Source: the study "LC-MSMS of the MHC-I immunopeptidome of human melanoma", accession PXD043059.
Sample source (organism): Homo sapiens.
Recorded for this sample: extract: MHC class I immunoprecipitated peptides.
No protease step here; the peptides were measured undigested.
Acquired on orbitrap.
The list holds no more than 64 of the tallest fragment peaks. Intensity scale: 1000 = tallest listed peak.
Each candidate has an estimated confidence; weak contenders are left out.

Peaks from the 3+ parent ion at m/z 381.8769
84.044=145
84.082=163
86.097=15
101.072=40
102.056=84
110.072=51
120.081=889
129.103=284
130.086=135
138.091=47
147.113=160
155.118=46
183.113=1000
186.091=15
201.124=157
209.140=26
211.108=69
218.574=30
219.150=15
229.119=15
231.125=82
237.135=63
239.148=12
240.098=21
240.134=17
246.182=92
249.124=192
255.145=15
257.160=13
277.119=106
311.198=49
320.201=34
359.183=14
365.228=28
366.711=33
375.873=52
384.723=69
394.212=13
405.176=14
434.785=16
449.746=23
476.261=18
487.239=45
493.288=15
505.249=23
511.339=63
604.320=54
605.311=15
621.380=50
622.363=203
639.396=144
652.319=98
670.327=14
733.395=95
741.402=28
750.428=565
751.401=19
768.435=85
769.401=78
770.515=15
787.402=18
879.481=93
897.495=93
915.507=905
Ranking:
- EVFEQKHVK, probability 99%
Bonds covered: 6 of 8
Observed mass: 1142.609 Da
Order taken from the database: E1-V2, K6-H7
Labelled peaks: {"915.507": "y7", "120.081": "immonium F", "750.428": "y6-H2O", "129.103": "y1-H2O", "622.363": "y5-NH3", "249.124": "internal FE-CO", "84.082": "immonium K-NH3", "147.113": "y1", "201.124": "a2", "84.044": "immonium E-H2O", "639.396": "y5", "130.086": "y1-NH3", "277.119": "internal FE", "897.495": "y7-H2O", "246.182": "y2", "768.435": "y6", "102.056": "a1", "384.723": "y6++", "211.108": "b2-H2O", "237.135": "internal HV", "511.339": "y4", "375.873": "precursor-H2O+++", "110.072": "immonium H", "101.072": "immonium Q", "320.201": "y5++", "365.228": "y3-H2O", "209.140": "internal HV-CO", "449.746": "y7-NH3++", "229.119": "b2", "493.288": "internal QKHV", "405.176": "internal FEQ", "257.160": "internal QK"}